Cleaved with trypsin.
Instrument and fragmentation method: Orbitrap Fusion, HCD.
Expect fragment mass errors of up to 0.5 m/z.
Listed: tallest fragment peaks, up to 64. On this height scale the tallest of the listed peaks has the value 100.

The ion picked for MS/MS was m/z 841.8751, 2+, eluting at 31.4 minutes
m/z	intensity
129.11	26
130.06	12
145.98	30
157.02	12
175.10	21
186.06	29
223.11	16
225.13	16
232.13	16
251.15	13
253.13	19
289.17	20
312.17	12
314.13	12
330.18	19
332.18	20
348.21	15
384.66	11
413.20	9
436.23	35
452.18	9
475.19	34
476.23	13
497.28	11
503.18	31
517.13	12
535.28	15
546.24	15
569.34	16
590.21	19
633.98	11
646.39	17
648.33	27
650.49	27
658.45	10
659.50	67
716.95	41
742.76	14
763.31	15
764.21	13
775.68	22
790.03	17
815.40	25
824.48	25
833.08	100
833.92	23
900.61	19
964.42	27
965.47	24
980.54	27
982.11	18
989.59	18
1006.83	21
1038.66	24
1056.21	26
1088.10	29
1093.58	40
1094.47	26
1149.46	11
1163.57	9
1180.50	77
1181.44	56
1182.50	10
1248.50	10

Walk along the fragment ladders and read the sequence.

The precursor, m/z 841.8751 with charge state 2+, has neutral mass 1681.736 Da.

y ladder as read from the C-terminus, with water plus a proton (19.018) as the base:
y1 175.10: +156.08 = R
y2 232.13: +57.03 = G
y3 289.17: +57.04 = G
y4 436.23: +147.06 = F
y5 535.28: +99.05 = V
y6 648.33: +113.05 = L/I
y7 763.31: +114.98 = D
y9 964.42: +201.11 = perhaps N + S (order unknown)
y10 1093.58: +129.16 = E
y11 1180.50: +86.92 = S
Interval from the last y ion to the full peptide (MH+): 502.24 = a gap of unknown composition

From a start of one proton (1.007), the b ions read from the N-terminal end:
b2 251.15: +250.14 = perhaps C + F, or C + M(+15.99), or H + L/I, or S + Y (order unknown)
b4 503.18: +252.03 = perhaps D + H (order unknown)
b5 590.21: +87.03 = S

From these steps alone: <250.14><252.03>SE<201.11>DLVFGGR. Each L may be isoleucine.

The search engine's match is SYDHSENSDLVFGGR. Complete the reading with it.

Gap 250.14 -> SY (250.095)
Gap 252.03 -> DH (252.086)
Gap 201.11 -> NS (201.075)
Total: 1681.733 Da calculated, 1681.736 Da from the precursor.

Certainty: 99%
Identified fragments: 157.02 [y(1)-H2O]; 175.10 [y(1)]; 223.11 [a(2)]; 232.13 [y(2)]; 251.15 [b(2)]; 289.17 [y(3)]; 436.23 [y(4)]; 475.19 [a(4)]; 503.18 [b(4)]; 535.28 [y(5)]; 590.21 [b(5)]; 648.33 [y(6)]; 659.50 [y(12)^2+]; 716.95 [y(13)^2+]; 763.31 [y(7)]; 833.08 [precursor-H2O^2+]; 964.42 [y(9)]; 1093.58 [y(10)]; 1094.47 [y(10) 13C]; 1180.50 [y(11)]; 1181.44 [y(11) 13C]